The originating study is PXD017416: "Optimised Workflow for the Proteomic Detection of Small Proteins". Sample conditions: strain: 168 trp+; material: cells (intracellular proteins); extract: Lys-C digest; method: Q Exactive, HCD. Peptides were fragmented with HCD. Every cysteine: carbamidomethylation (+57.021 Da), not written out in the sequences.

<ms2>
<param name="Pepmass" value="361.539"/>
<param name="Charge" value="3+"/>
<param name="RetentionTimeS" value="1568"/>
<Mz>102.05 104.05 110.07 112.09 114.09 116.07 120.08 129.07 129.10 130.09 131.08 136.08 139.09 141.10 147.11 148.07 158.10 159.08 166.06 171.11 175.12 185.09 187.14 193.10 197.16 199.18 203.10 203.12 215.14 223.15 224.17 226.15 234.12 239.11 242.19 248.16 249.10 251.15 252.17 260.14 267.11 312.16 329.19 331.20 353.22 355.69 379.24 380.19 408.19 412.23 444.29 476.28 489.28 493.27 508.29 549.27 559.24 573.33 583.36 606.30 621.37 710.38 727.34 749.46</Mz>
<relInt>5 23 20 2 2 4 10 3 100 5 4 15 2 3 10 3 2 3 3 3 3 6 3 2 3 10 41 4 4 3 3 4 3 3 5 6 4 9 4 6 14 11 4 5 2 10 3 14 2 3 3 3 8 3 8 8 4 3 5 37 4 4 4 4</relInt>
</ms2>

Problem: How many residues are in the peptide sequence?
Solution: 9 residues in total.

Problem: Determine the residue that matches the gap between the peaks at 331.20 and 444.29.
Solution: Difference 113.09, in line with leucine or isoleucine (L/I) (residue mass 113.08).

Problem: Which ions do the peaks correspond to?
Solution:
y_2	203.10
M immonium	104.05
H immonium	110.07
internal LHE	380.19
y_6++	355.69
b_8++	489.28
internal KLHE	508.29
b_2	260.14
y_2-H2O	185.09
E immonium	102.05
y_3	331.20
y_6	710.38
y_5	573.33
internal KLH	379.24
internal LHEL	493.27
y_7++	412.23
y_8++	476.28
y_4	444.29

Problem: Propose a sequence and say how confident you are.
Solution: MKLHELKPS
ID confidence: 99%

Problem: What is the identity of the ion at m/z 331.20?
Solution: That peak, m/z 331.20, is y_3: the last 3 residues (KPS), charge 1+.

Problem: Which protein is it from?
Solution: Large ribosomal subunit protein uL15 (rplO, P19946), residues 1 to 9.

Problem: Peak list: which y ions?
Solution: y2, y3, y4, y5, y6, y7 and y8.

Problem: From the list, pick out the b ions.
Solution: b2 and b8.